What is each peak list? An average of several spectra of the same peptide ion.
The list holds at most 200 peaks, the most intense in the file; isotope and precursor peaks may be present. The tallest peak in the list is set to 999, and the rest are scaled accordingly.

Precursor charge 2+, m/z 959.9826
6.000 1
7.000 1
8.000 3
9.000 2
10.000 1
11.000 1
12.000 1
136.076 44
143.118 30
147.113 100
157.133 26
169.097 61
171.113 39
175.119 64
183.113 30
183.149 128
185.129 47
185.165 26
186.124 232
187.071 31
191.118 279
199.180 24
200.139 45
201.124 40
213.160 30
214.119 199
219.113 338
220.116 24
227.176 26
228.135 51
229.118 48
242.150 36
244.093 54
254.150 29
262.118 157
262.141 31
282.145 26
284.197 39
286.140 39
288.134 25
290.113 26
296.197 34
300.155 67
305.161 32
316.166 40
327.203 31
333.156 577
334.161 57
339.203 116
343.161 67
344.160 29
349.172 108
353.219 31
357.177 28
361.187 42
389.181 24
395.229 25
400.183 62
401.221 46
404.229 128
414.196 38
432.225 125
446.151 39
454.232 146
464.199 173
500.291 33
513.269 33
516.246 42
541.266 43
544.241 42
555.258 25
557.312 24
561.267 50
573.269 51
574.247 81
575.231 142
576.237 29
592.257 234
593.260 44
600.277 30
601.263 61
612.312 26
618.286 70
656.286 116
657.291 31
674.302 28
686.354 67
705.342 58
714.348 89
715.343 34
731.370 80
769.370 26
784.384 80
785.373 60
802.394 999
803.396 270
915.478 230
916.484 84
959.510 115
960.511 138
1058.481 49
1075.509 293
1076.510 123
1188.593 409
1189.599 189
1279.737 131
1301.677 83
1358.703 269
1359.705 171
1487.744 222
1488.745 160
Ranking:
1) AFNVEGILC[+57.0215]LPIQDSDK [confident, 99%]
Chemical formula: C84H135N21O28S
Theoretical neutral mass: 1917.9506 Da
Organism: Escherichia coli
Order not shown by the fragments: A1-F2
Peak identities: GI-CO internal at 143.118, y1 at 147.113, GI internal at 171.113, NV-CO internal at 186.124, EG internal at 187.071, a2 at 191.118, IL-CO internal at 199.180, VE-CO internal at 201.124, NV internal at 214.119, b2 at 219.113, b2 iso1 at 220.116, IL internal at 227.176, VE internal at 229.118, IQ internal at 242.150, QD internal at 244.093, FN internal at 262.118, y2 at 262.141, EGI-H2O internal at 282.145, GIL internal at 284.197, VEG internal at 286.140, EGI internal at 300.155, a3 at 305.161, b3 at 333.156, b3 iso1 at 334.161, PIQ internal at 339.203, NVE internal at 343.161, NVE internal iso1 at 344.160, y3 at 349.172, IQD internal at 357.177, FNV internal at 361.187, NVEG internal at 400.183, a4 at 404.229, b4 at 432.225, QDSD internal at 446.151, PIQD internal at 454.232, y4 at 464.199, ILC[+57.0215]L internal at 500.291, PIQDS internal at 541.266, b5-NH3 at 544.241, b5 at 561.267, y5-H2O at 574.247, y5-NH3 at 575.231, y5-NH3 iso1 at 576.237, y5 at 592.257, y5 iso1 at 593.260, b6-H2O at 600.277, b6-NH3 at 601.263, b6 at 618.286, PIQDSD internal at 656.286, PIQDSD internal iso1 at 657.291, y6 at 705.342, b7-NH3 at 714.348, b7-NH3 iso1 at 715.343, b7 at 731.370, y7-H2O at 784.384, y7-NH3 at 785.373, y7 at 802.394, y7 iso1 at 803.396, y8 at 915.478, y8 iso1 at 916.484, y9-NH3 at 1058.481, y9 at 1075.509, y9 iso1 at 1076.510, y10 at 1188.593, y10 iso1 at 1189.599, y11 at 1301.677, y12 at 1358.703, y12 iso1 at 1359.705, y13 at 1487.744, y13 iso1 at 1488.745

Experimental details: Source organism: Escherichia coli. Precursors were fragmented using HCD.